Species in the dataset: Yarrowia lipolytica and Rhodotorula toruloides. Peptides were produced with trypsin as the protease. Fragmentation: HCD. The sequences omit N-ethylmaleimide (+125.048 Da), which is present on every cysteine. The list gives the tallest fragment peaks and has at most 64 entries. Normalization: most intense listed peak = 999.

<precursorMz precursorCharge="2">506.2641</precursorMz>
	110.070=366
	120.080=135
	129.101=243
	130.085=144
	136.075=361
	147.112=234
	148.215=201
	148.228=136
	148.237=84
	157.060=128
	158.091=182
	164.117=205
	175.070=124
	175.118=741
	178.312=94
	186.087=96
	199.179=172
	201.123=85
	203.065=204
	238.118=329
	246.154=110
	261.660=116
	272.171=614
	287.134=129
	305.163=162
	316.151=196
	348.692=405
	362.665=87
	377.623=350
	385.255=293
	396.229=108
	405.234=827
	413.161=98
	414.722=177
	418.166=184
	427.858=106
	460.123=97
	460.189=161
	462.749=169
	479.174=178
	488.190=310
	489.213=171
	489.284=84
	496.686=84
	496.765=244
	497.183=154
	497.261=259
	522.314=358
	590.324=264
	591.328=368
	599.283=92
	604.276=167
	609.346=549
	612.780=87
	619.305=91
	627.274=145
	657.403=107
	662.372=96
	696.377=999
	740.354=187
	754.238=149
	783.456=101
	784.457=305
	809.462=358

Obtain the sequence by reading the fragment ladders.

The precursor ion at m/z 506.2641 carries charge 2+, so its neutral mass is 1010.514 Da.

y ions read from the C-terminal end; the starting point is water plus a proton (19.018):
y1 175.118: +156.100 = R
y2 272.171: +97.053 = P
y3 385.255: +113.084 = L/I
y4 522.314: +137.059 = H
y5 609.346: +87.032 = S
y6 696.377: +87.031 = S
y7 809.462: +113.085 = L/I
Taking the last y ion from MH+ leaves 202.06 = maybe A + M, or D + S; order not shown

The b ladder begins at 1.007 (a proton) and is read from the N-terminus:
b2 203.065: +202.058 = maybe A + M, or D + S; order not shown
b3 316.151: +113.086 = L/I
b(n) 627.274: +311.123 = residues left unassigned
b(n) 740.354: +113.080 = L/I
Mass difference, last b ion to MH+ minus H2O: 253.16 = maybe P + R; order not shown

From these steps alone: <gap 202.058>LSSHLPR. Read L as L or I.

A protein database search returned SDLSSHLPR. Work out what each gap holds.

The gap of 202.058 is SD, calculated 202.059.
Whole peptide: calculated 1010.515 Da, measured 1010.514.

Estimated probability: 99%
Fragment matches:
110.070 H immonium
158.091 y1-NH3
175.070 a2
175.118 y1
201.123 int LS
203.065 b2
261.660 y4^2
272.171 y2
316.151 b3
348.692 y6^2
385.255 y3
396.229 y7-H2O^2
405.234 y7^2
462.749 y8^2
497.261 parent-H2O^2
522.314 y4
609.346 y5
627.274 b6
696.377 y6
740.354 b7
809.462 y7